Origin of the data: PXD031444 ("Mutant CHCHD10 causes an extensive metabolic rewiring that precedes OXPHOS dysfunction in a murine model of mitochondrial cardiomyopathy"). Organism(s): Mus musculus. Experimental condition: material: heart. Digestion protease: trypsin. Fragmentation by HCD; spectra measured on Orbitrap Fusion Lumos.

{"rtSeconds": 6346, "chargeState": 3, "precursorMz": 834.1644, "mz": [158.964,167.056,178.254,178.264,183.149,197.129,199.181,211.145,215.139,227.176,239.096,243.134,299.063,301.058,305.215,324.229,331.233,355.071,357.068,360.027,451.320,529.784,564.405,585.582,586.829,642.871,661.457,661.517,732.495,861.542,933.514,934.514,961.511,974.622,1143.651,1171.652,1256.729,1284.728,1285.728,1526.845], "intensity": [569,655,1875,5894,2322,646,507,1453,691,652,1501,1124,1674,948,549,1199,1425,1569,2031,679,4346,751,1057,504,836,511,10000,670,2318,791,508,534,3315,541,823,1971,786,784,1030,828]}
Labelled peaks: y1+ +K(+304.21) = 451.320 | y2+ +L = 564.405 | y3+ +P = 661.457 | y3++ = 331.233 | y4+ +A = 732.495 | y5+ +E = 861.542 | y6+ +L = 974.622 | b8+ = 961.511 | b9++ +P = 529.784 | b10+ +I = 1171.652 | b11+ +L = 1284.728 | b11++ = 642.871 | a8+ = 933.514 | a10+ = 1143.651 | a11+ = 1256.729 | int(PI-CO) = 183.149 | int(IL-CO) = 199.181 | int(PI) = 211.145 | int(EI-CO) = 215.139 | int(IL) = 227.176 | int(EI) = 243.134 | int(PIL) = 324.229 | intact tag = 305.215 | a8+ M+1 = 934.514 | b11+ M+1 = 1285.728
Peptide call: SREIFLSQPILLELEAPLK(+304.21)
Match confidence: confident
Mass error: +3.1 ppm | Explained intensity: 66% | Precursor neutral mass: 2499.471 Da | Residues the ladder does not order: S1-Q8, L12-E13